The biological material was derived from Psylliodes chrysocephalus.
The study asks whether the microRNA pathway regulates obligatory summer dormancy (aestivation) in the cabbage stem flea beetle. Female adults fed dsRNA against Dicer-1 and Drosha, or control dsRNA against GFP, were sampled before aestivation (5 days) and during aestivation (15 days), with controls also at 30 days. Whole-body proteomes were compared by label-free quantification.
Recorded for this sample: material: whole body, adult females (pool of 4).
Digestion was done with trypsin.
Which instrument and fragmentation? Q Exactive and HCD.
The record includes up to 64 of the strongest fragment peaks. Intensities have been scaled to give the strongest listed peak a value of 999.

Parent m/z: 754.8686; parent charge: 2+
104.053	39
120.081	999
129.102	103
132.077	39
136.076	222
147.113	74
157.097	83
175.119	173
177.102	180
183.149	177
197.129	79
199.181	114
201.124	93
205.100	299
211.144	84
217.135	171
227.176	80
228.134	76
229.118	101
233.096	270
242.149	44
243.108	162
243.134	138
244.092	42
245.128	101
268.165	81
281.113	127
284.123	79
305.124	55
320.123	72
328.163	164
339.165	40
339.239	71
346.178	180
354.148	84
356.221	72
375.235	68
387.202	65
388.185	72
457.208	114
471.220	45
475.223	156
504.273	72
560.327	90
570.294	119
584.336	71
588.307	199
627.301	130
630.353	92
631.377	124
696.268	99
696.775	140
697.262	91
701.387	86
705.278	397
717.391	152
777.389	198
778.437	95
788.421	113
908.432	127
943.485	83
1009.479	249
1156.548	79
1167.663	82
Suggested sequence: TMLELLNQLDGFD (0.70); or TMLELINQLDGFD (0.30)
The sequence fits with Ile and with Leu.
Observed mass: 1507.723 Da
Matched peaks for the first candidate:
104.053	39 (Imm-M)
120.081	999 (Imm-F)
129.102	103 (unassigned)
132.077	39 (unassigned)
136.076	222 (unassigned)
147.113	74 (unassigned)
157.097	83 (unassigned)
175.119	173 (unassigned)
177.102	180 (unassigned)
183.149	177 (unassigned)
197.129	79 (unassigned)
199.181	114 (unassigned)
201.124	93 (unassigned)
205.100	299 (a2)
211.144	84 (unassigned)
217.135	171 (unassigned)
227.176	80 (unassigned)
228.134	76 (unassigned)
229.118	101 (unassigned)
233.096	270 (b2)
242.149	44 (unassigned)
243.108	162 (unassigned)
243.134	138 (unassigned)
244.092	42 (unassigned)
245.128	101 (unassigned)
268.165	81 (unassigned)
281.113	127 (y2)
284.123	79 (unassigned)
305.124	55 (unassigned)
320.123	72 (y3-18)
328.163	164 (b3-18)
339.165	40 (unassigned)
339.239	71 (unassigned)
346.178	180 (b3)
354.148	84 (unassigned)
356.221	72 (unassigned)
375.235	68 (unassigned)
387.202	65 (unassigned)
388.185	72 (unassigned)
457.208	114 (b4-18)
471.220	45 (NQLD internal)
475.223	156 (b4)
504.273	72 (unassigned)
560.327	90 (unassigned)
570.294	119 (b5-18)
584.336	71 (unassigned)
588.307	199 (b5)
627.301	130 (unassigned)
630.353	92 (unassigned)
631.377	124 (unassigned)
696.268	99 (unassigned)
696.775	140 (unassigned)
697.262	91 (unassigned)
701.387	86 (b6)
705.278	397 (unassigned)
717.391	152 (unassigned)
777.389	198 (unassigned)
778.437	95 (unassigned)
788.421	113 (unassigned)
908.432	127 (unassigned)
943.485	83 (b8)
1009.479	249 (unassigned)
1156.548	79 (unassigned)
1167.663	82 (unassigned)